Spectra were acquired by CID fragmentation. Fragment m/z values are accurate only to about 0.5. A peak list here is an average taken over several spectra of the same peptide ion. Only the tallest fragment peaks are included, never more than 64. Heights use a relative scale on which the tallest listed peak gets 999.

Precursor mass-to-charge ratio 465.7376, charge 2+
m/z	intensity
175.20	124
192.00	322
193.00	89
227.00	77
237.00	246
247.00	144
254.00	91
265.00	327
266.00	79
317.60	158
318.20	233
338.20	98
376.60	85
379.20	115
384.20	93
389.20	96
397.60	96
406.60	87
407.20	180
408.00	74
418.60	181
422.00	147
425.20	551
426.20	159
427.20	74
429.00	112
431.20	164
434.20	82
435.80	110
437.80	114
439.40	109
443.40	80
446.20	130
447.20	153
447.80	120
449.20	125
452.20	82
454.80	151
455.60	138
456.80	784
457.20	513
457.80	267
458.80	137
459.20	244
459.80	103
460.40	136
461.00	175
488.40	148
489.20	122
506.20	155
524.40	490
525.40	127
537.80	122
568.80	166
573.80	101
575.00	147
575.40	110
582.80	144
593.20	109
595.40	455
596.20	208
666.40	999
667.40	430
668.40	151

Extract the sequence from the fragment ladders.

A neutral mass of 929.461 Da follows from the precursor at m/z 465.7376 with charge 2+.

From a start of water plus a proton (19.018), the y ions read from the C-terminal end:
y1 175.20: +156.18 = R
y2 338.20: +163.00 = Y
y3 425.20: +87.00 = S
y4 524.40: +99.20 = V
y5 595.40: +71.00 = A
y6 666.40: +71.00 = A
Subtract the last y ion from the whole peptide (MH+): 264.07 = possibly T + Y

Stepping through the b ions from the N-terminus, beginning from a proton (1.007):
b2 265.00: +263.99 = possibly T + Y
b4 407.20: +142.20 = tentatively A + A
b5 506.20: +99.00 = V
b6 593.20: +87.00 = S
MH+ minus water minus the last b ion: 319.26 = possibly R + Y

These singly charged ions give only part of the sequence: <gap 263.99>AAVSYR.

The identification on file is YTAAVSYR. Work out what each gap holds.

263.99 = YT (calculated 264.111)
Its calculated mass is 929.461 Da, and the precursor gives 929.461.

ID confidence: 99%
Assigned peaks: 175.20 (y(1)), 237.00 (a(2)), 265.00 (b(2)), 318.20 (b(3)-H2O), 338.20 (y(2)), 389.20 (b(4)-H2O), 407.20 (b(4)), 425.20 (y(3)), 426.20 (y(3) isotope), 456.80 (parent-H2O^2+), 506.20 (b(5)), 524.40 (y(4)), 525.40 (y(4) isotope), 593.20 (b(6)), 595.40 (y(5)), 666.40 (y(6)), 667.40 (y(6) isotope)